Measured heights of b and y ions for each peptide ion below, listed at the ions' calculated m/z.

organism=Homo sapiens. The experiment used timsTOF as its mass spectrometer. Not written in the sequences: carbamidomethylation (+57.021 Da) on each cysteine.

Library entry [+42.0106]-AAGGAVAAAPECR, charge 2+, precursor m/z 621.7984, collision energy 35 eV
242.114 | 103 b3,
299.135 | 578 b4,
335.150 | 276 y2,
370.172 | 437 b5,
469.241 | 506 b6,
540.278 | 401 b7,
561.245 | 999 y4,
611.315 | 172 b8,
632.282 | 280 y5,
682.352 | 197 b9,
703.319 | 535 y6,
774.356 | 728 y7,
873.425 | 475 y8,
944.462 | 107 y9,
1001.483 | 114 y10,
1058.505 | 325 y11,
1129.542 | 125 y12

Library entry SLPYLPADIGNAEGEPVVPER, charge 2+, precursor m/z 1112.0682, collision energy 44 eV
401.214 | 744 y3,
500.283 | 999 y4,
574.324 | 612 b5,
696.404 | 479 y6,
882.468 | 316 y8,
970.524 | 428 b9,
1212.626 | 255 b12,
1253.612 | 601 y12,
1341.668 | 296 b13,
1649.813 | 428 y16

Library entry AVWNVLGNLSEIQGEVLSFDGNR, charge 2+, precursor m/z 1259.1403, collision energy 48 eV
346.183 | 882 y3,
461.210 | 882 y4,
471.235 | 853 b4,
570.303 | 613 b5,
608.279 | 503 y5,
683.388 | 591 b6,
695.311 | 817 y6,
808.395 | 787 y7,
854.452 | 423 b8,
907.463 | 255 y8,
967.536 | 642 b9,
1054.568 | 401 b10,
1093.527 | 999 y10,
1183.611 | 868 b11,
1221.586 | 335 y11,
1296.695 | 299 b12,
1334.670 | 489 y12,
1463.713 | 489 y13,
1550.745 | 452 y14

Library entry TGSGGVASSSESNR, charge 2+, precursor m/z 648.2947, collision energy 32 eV
303.130 | 579 b4,
360.151 | 219 b5,
376.194 | 328 y3,
459.220 | 379 b6,
505.237 | 277 y4,
530.257 | 350 b7,
592.269 | 208 y5,
617.289 | 328 b8,
679.301 | 343 y6,
704.321 | 299 b9,
766.333 | 999 y7,
837.370 | 864 y8,
920.396 | 211 b11,
936.438 | 128 y9,
993.460 | 102 y10,
1050.481 | 182 y11

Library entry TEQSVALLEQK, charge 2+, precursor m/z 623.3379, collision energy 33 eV
231.098 | 941 b2,
275.171 | 507 y2,
359.156 | 449 b3,
404.214 | 258 y3,
517.298 | 311 y4,
545.257 | 473 b5,
616.294 | 296 b6,
630.382 | 196 y5,
701.419 | 583 y6,
800.488 | 201 y7,
842.462 | 153 b8,
887.520 | 373 y8,
1015.578 | 999 y9,
1144.621 | 320 y10

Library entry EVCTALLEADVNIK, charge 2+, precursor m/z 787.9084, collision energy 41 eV
229.118 | 670 b2,
260.197 | 478 y2,
374.240 | 296 y3,
389.149 | 994 b3,
473.308 | 560 y4,
490.197 | 829 b4,
561.234 | 252 b5,
588.335 | 884 y5,
659.372 | 862 y6,
674.318 | 587 b6,
787.402 | 307 b7,
788.415 | 851 y7,
901.499 | 999 y8,
916.444 | 296 b8,
1014.583 | 851 y9,
1085.620 | 752 y10,
1186.668 | 538 y11,
1201.577 | 203 b11,
1346.698 | 445 y12